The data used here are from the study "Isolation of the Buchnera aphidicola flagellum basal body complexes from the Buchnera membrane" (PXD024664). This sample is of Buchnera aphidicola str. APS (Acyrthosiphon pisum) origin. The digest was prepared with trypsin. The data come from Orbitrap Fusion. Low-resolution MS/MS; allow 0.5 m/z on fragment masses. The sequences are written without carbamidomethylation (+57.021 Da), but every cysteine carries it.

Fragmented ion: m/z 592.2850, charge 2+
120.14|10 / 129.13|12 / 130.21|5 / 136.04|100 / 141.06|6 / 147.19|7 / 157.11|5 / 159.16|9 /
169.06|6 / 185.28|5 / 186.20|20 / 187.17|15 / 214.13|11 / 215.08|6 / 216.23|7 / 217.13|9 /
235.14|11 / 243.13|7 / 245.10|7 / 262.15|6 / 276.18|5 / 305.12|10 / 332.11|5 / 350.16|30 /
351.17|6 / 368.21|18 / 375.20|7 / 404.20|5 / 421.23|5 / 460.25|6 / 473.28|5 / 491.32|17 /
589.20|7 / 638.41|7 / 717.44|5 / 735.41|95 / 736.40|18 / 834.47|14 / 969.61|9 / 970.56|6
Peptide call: DAYVPFSQEK
Match confidence: near certain, 99%
Mods: none
Molecular formula: C54H78N12O18
Mass error: -0.2 ppm
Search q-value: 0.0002
Protein match: Flagellar biosynthetic protein FliP (fliP, P57184)
Order taken from the database: D1-A2
Ion assignments: {"147.19": "y1", "276.18": "y2", "404.20": "y3", "491.32": "y4", "638.41": "y5", "735.41": "y6", "368.21": "y6(2+)", "834.47": "y7", "187.17": "b2", "350.16": "b3", "129.13": "y1-18", "473.28": "y4-18", "717.44": "y6-18", "169.06": "b2-18", "332.11": "b3-18", "159.16": "a2", "421.23": "a4", "120.14": "immonium F", "136.04": "immonium Y", "351.17": "b3 isotope", "736.40": "y6 isotope"}